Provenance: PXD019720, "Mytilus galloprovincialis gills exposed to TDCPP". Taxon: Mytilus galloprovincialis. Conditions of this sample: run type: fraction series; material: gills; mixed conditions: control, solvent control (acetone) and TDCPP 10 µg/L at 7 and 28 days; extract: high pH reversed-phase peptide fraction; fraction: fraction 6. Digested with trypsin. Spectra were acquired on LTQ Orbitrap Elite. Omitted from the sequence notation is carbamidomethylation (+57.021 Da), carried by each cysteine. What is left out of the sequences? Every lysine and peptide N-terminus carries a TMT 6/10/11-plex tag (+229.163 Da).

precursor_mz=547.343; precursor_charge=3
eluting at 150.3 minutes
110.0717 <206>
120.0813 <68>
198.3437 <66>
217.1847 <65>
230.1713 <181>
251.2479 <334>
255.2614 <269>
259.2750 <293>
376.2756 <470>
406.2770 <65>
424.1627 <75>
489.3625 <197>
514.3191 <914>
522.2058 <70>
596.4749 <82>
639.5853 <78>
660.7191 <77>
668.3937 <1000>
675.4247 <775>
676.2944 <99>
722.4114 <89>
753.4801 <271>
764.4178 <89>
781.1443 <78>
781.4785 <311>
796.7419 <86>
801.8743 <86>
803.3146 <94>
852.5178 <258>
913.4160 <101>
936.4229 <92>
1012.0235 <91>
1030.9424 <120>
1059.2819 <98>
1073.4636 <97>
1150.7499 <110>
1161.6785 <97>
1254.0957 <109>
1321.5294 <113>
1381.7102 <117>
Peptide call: GLNPGLAIGEIK
Confidence in the match: almost certain
Formula: C69[13C]8H132N16[15N]2O20
Calculated monoisotopic mass: 1639.0074 Da
Share of listed intensity explained: 55%
Backbone bonds with an ion: 7 of 11
Organism: Mytilus galloprovincialis
Precursor neutral mass: 1639.007 Da
Fragment assignments: 668.39 [b(5)]; 514.32 [b(3)]; 675.42 [y(4)]; 376.28 [y(1)]; 781.48 [b(6)]; 753.48 [a(6)]; 852.52 [b(7)]; 489.36 [y(2)]; 230.17 [cleaved tag]